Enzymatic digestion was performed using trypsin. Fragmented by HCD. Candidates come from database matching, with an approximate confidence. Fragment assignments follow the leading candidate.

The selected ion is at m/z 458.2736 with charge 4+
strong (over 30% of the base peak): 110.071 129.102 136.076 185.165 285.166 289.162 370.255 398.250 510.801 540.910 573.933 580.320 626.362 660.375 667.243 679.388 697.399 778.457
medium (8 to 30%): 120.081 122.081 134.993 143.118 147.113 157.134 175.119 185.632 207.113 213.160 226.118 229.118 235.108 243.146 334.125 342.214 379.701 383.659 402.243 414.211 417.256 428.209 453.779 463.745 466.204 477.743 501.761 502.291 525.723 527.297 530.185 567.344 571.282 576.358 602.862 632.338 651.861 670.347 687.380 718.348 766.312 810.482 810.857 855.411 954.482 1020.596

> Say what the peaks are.
y1: 175.119
y3: 289.162
y4: 417.256
y5: 580.320
y6: 679.388
y7: 778.457
y8^2+: 453.779
y9: 1020.596
y9^2+: 510.801
y10^2+: 567.344
y11^2+: 602.862
y11^3+: 402.243
y12^2+: 660.375
b2: 285.166
b3: 398.250
b5: 626.362
b6: 697.399
b7: 810.482
y9-17^2+: 502.291
y12-17^2+: 651.861
a3: 370.255
internal ID: 229.118
internal NK: 243.146
internal NKV: 342.214
Imm-Y: 136.076

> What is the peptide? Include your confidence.
RQIIDAINKVVYKGGR
ID confidence: 99%
Also possible: none found